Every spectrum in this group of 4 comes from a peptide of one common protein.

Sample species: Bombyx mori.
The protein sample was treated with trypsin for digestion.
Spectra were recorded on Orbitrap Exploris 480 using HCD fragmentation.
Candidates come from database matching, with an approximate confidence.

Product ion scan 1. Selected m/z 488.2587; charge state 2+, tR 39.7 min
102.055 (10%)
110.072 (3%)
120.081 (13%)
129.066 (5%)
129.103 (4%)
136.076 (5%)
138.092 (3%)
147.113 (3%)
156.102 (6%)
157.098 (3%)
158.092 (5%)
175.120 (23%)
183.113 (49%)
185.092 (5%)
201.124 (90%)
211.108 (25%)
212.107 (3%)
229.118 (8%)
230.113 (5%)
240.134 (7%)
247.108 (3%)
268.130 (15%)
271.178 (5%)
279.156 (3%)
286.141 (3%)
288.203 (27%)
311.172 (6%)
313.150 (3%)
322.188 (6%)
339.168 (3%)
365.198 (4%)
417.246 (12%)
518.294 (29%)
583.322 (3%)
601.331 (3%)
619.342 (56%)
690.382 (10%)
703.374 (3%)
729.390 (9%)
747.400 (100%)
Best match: EVGATTELR, probability 0.99
Fragment matches: 747.400 y7 | 201.124 a2 | 619.342 y5 | 518.294 y4 | 288.203 y2 | 211.108 b2-18 | 175.120 y1 | 268.130 b3-18 | 417.246 y3 | 690.382 y6 | 102.055 a1 | 729.390 y7-18 | 229.118 b2 | 158.092 y1-17 | 271.178 y2-17 | 129.066 internal GA | 230.113 internal GAT | 129.103 internal VG-28 | 365.198 y7-18(2+) | 601.331 y5-18 | 286.141 b3 | 157.098 internal VG | 339.168 b4-18

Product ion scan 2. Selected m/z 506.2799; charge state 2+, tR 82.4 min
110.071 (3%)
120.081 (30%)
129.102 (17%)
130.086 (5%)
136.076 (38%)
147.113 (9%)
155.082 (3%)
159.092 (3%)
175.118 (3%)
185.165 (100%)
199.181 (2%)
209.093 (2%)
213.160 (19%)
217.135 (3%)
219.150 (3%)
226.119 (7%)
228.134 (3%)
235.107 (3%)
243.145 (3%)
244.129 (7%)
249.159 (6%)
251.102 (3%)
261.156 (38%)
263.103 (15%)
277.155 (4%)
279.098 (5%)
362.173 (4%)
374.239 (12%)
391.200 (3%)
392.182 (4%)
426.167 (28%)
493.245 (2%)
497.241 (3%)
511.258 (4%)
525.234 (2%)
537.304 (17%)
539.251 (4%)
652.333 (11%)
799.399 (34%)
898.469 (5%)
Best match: LVFDYINK, probability 0.99
Fragment matches: 185.165 a2 | 136.076 Y immonium | 261.156 y2 | 799.399 y6 | 120.081 F immonium | 426.167 internal FDY | 213.160 b2 | 537.304 y4 | 129.102 y1-18 | 263.103 internal FD | 374.239 y3 | 652.333 y5 | 147.113 y1 | 244.129 y2-17 | 249.159 internal YI-28 | 898.469 y7 | 130.086 y1-17 | 279.098 internal DY | 362.173 internal VFD | 539.251 internal FDYI | 277.155 internal YI | 392.182 internal DYI | 243.145 y2-18 | 251.102 internal DY-28 | 228.134 internal IN | 235.107 internal FD-28 | 391.200 y6-18(2+) | 525.234 internal VFDY

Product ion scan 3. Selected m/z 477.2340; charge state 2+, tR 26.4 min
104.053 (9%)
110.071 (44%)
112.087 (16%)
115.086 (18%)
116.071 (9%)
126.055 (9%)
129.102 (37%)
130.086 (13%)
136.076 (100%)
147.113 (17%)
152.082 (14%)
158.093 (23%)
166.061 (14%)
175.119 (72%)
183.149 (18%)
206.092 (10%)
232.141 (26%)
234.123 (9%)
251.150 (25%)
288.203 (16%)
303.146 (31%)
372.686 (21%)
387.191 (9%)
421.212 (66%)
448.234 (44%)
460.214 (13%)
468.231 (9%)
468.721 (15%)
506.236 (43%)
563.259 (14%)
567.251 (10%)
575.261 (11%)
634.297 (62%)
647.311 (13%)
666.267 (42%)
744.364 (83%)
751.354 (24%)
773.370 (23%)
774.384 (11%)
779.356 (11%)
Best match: YRADC[+57.0215]IR, probability 0.99
Fragment matches: 136.076 Y immonium | 175.119 y1 | 634.297 y5 | 448.234 y3 | 506.236 b4 | 666.267 b5 | 303.146 b2-17 | 751.354 a6 | 773.370 y6-17 | 158.093 y1-17 | 112.087 R-17 immonium | 288.203 y2 | 468.721 p-17(2+) | 563.259 y4 | 779.356 b6 | 468.231 p-18(2+) | 387.191 y6-17(2+)

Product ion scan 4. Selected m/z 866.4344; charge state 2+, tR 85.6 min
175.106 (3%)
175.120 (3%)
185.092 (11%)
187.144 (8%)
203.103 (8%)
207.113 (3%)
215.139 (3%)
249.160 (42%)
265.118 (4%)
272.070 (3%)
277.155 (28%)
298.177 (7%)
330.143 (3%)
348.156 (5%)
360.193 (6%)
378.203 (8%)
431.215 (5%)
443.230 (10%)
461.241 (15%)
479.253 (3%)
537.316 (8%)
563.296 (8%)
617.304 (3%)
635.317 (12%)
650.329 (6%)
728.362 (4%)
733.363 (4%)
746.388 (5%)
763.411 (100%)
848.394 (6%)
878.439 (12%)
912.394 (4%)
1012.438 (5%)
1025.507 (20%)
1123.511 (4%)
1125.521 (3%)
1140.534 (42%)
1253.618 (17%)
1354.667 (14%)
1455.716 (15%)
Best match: LYTTIDFDPEAYRK, probability 0.99
Fragment matches: 763.411 y6 | 1140.534 y9 | 249.160 a2 | 277.155 b2 | 1025.507 y8 | 1253.618 y10 | 461.241 b4-18 | 1455.716 y12 | 1354.667 y11 | 878.439 y7 | 185.092 internal TT-18 | 187.144 internal TI-28 | 203.103 internal TT | 537.316 y4 | 378.203 b3 | 360.193 b3-18 | 746.388 y6-17 | 431.215 internal TTID | 728.362 y12(2+) | 265.118 internal YT | 1123.511 y9-17 | 215.139 internal TI | 479.253 b4 | 175.106 internal TT-28 | 617.304 internal PEAYR

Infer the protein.
Peptidase M20 dimerisation domain-containing protein (A0A8R2APB7).

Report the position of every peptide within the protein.
YRADCIR (87-93), EVGATTELR (104-112), LYTTIDFDPEAYRK (327-340), LVFDYINK (408-415).

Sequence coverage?
The protein has 526 residues and they cover 38 of them (7%).